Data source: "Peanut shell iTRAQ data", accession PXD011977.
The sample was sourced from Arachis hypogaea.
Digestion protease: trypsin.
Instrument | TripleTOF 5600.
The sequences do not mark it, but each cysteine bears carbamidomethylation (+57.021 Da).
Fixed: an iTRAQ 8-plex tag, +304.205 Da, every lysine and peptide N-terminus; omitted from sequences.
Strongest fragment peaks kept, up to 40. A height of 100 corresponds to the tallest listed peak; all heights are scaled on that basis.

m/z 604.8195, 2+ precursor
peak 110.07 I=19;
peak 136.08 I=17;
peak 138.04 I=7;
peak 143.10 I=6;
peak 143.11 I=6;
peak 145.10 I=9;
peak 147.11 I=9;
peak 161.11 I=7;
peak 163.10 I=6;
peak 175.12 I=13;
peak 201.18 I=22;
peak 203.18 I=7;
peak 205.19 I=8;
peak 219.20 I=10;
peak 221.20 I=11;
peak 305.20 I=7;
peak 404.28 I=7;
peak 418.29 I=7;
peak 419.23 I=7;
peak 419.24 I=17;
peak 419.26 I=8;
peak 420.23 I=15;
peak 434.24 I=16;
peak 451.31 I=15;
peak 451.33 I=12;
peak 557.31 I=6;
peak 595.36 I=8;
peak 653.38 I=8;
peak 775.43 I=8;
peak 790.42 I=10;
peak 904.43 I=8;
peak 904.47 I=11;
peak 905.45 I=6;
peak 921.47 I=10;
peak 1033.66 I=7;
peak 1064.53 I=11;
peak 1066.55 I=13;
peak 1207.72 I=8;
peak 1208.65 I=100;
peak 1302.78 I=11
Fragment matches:
y(1) +R 175.12
y(3) +ML 419.24
y(6) +IQD 775.43
b(1) +E 434.24
b(4) +IQD 790.42
b(5) +M 921.47
b(5)-NH3 904.43
precursor 1208.65
ID: EIQDMLR
Certainty: 0.99
PTMs: only the fixed ones
Monoisotopic mass: 1207.6538 Da
Intensity explained: 37%
Bond coverage: 4 of 6
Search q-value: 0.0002
Precursor neutral mass: 1207.624 Da